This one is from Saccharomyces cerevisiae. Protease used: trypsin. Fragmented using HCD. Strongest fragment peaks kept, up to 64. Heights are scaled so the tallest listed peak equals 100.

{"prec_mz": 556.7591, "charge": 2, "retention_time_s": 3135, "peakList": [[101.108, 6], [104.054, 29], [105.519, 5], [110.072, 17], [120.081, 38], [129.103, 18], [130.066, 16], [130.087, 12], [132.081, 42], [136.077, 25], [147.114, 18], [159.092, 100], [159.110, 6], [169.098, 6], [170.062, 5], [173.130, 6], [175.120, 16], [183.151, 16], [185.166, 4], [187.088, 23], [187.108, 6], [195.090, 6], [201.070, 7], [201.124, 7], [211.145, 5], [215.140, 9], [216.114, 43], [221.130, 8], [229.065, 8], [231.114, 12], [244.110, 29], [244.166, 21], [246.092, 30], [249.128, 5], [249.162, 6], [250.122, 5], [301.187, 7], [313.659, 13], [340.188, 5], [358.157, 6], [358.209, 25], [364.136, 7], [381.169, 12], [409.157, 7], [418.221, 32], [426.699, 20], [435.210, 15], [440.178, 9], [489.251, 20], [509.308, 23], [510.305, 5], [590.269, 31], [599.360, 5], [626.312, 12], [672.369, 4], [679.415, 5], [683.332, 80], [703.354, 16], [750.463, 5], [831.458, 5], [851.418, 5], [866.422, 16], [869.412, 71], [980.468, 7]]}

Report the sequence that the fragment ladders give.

Precursor (2+) at m/z 556.7591: neutral mass 1111.504 Da.

In the y series, reading runs from the C-terminus and begins at water plus a proton (19.018):
y1 147.114: +128.096 = K
y2 244.166: +97.052 = P
y3 301.187: +57.021 = G
y4 358.209: +57.022 = G
y5 489.251: +131.042 = M
y6 626.312: +137.061 = H
y7 683.332: +57.020 = G
y8 869.412: +186.080 = W
From the last y ion to the intact peptide (MH+): 243.10 = a mass that would fit D + Q, or E + N, or G + W

Reading, N- to C-terminus: (243.10 Da)WGHMGGPK (unresolved stretches are given as masses).

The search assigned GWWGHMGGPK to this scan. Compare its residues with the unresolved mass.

The gap of 243.10 is GW, calculated 243.101.
The peptide's calculated mass is 1111.502 Da.

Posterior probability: 99%
Peak labels: 101.11 [immonium K] | 104.05 [immonium M] | 110.07 [immonium H] | 129.10 [y1-H2O] | 130.09 [y1-NH3] | 147.11 [y1] | 159.09 [immonium W] | 195.09 [int(GH)] | 216.11 [a2] | 244.11 [b2] | 244.17 [y2] | 246.09 [int(MGG)] | 301.19 [y3] | 313.66 [y6²⁺] | 358.21 [y4] | 381.17 [int(WGH)] | 426.70 [y8-NH3²⁺] | 435.21 [y8²⁺] | 489.25 [y5] | 626.31 [y6] | 683.33 [y7] | 869.41 [y8]